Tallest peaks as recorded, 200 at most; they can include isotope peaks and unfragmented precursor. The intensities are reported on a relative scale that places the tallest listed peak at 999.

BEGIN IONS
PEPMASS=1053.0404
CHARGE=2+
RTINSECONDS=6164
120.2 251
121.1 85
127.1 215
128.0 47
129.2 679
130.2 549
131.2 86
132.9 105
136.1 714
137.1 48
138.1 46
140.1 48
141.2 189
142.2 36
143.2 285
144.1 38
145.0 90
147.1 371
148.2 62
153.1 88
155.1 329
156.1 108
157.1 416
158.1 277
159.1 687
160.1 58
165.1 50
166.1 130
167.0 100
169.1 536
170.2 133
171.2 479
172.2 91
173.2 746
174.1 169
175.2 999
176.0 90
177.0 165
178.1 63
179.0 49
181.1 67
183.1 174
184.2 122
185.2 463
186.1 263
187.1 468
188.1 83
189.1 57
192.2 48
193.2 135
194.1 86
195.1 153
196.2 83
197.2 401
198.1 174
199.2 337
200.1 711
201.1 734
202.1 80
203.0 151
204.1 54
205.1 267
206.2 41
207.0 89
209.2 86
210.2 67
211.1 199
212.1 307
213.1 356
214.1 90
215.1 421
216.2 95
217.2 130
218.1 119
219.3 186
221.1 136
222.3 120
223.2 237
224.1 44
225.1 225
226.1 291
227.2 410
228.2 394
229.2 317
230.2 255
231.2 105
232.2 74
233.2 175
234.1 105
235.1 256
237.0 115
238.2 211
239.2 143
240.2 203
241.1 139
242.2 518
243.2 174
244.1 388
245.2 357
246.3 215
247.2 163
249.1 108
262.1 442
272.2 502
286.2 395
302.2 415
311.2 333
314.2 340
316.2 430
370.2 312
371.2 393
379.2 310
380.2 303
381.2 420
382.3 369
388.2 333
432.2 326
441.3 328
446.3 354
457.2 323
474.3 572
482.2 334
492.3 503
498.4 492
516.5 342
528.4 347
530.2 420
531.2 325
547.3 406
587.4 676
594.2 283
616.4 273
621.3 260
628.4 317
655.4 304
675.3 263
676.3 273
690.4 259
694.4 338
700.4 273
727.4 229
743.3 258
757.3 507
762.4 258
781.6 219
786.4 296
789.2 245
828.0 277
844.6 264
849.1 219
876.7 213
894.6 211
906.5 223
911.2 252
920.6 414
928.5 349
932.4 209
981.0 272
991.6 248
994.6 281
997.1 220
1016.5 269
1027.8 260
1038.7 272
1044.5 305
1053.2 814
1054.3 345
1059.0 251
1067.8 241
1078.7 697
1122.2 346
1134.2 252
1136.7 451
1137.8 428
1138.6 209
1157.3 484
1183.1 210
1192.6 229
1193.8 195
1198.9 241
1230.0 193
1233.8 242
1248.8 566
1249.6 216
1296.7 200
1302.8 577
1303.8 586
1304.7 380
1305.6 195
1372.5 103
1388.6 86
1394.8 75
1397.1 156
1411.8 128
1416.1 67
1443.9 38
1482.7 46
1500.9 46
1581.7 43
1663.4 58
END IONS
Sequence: AMSYGLAYGLSAYGLAQQLK
P(correct): 0.99
Modified residues: none | Molecular formula: C96H149N23O28S | Precursor mass error: -0.0 ppm | Explained intensity: 21% | Organism: Mycolicibacterium smegmatis | Order not shown by the fragments: A1-M2, S3-L6, G9-L10, Q18-L19
Explained peaks: 175.2 a2, 136.1 immonium Y, 1078.7 y10, 129.2 y1-H2O, 587.4 y5, 1248.8 y12, 242.2 y2-H2O, 757.3 y7, 492.3 b5-H2O, 272.2 b3-H2O, 498.4 y4-H2O, 185.2 b2-H2O, 262.1 a3, 920.6 y8, 147.1 y1, 516.5 y4, 694.4 b7, 388.2 y3, 700.4 y6, 676.3 b7-H2O, 991.6 y9, 1249.6 y12 iso1, 203.0 b2, 1411.8 y13, 1394.8 y13-NH3, 1482.7 y14, 1500.9 b15-H2O

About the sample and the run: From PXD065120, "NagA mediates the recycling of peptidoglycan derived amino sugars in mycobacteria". The sample originates from Mycolicibacterium smegmatis. Recorded for this sample: material: whole cells; medium: Middlebrook 7H9; time: mid-exponential phase (OD600 0.8); genotype: wild type. Digestion was done with trypsin. MS/MS acquired on Orbitrap Fusion. Fragments were measured at unit resolution, so match them within 0.5 m/z.